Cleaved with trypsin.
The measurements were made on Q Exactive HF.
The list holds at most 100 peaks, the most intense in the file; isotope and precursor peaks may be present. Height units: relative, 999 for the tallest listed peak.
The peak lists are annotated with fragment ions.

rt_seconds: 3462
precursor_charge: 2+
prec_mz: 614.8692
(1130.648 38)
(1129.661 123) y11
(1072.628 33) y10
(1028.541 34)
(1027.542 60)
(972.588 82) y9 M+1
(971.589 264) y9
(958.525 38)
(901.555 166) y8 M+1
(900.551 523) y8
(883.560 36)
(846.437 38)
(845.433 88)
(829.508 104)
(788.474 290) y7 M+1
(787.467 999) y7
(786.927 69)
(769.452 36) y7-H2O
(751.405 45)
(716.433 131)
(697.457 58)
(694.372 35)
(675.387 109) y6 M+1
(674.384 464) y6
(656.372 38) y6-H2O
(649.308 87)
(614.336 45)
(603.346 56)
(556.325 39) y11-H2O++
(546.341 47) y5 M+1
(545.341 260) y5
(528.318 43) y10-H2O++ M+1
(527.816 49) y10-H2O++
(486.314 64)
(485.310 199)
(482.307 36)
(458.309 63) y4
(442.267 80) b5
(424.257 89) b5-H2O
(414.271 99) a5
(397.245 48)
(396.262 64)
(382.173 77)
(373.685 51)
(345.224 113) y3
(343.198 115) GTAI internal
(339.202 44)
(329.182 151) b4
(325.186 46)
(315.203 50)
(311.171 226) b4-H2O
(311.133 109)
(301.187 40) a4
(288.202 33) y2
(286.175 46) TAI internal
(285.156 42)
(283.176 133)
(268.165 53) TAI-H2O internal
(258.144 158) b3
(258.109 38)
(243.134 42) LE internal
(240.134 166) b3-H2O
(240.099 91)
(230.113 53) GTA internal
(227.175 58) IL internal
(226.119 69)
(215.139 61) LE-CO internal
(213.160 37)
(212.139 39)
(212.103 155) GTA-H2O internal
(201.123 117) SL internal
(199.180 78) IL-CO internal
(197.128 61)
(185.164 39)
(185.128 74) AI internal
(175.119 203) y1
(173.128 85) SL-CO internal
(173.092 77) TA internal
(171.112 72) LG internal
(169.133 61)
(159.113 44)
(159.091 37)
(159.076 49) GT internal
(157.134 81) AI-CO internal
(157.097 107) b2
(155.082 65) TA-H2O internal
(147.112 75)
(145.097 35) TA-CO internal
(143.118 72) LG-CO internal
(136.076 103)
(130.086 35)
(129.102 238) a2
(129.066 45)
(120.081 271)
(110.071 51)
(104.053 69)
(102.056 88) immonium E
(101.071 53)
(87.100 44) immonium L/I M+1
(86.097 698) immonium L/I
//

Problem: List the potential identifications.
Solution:
* VGTAILESLGLR | 99%

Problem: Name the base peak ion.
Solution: Peak m/z 787.467 -> y7: the last 7 residues (LESLGLR), charge 1+.